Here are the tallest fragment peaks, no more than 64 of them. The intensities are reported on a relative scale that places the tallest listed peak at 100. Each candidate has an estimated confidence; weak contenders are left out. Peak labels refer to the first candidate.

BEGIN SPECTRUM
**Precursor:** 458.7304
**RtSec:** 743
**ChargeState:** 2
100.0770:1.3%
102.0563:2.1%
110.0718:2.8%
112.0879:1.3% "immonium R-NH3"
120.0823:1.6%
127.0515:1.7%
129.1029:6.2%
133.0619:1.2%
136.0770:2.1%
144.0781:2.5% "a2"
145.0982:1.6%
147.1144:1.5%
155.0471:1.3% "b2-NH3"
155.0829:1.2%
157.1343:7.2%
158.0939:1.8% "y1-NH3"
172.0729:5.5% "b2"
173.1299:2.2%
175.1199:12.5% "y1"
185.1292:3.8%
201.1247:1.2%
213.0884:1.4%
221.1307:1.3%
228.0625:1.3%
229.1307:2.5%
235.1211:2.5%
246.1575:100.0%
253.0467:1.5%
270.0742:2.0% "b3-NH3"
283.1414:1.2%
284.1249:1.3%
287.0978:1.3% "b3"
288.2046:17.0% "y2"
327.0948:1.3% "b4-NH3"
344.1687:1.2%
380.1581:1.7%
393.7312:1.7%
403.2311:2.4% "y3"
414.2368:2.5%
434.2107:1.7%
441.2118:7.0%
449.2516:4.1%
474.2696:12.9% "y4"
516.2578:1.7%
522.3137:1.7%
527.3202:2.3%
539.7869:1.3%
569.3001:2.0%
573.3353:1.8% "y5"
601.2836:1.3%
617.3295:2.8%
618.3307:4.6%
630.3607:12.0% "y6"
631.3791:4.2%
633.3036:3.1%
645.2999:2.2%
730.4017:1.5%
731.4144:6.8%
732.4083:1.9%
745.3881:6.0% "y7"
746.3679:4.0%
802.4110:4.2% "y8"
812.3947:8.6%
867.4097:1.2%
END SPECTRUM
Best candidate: NGDGVADLR - very strong
PTMs: none | Elemental formula: C36H61N13O15 | Calculated mass: 915.4410 Da | Bonds covered: 8 of 8 | Order taken from the database: none

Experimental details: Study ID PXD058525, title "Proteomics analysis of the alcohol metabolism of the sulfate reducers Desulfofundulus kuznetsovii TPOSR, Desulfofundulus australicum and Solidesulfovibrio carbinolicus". Sample conditions: material: cells; genotype: wild type; treatment: electron donor: ethanol; dose: 20 mM; medium: sulfate basal medium with cobalt and vitamin B12; time: mid-exponential phase. Protein digestion was performed with trypsin. MS instrument: Orbitrap Exploris 480 | fragmentation: HCD.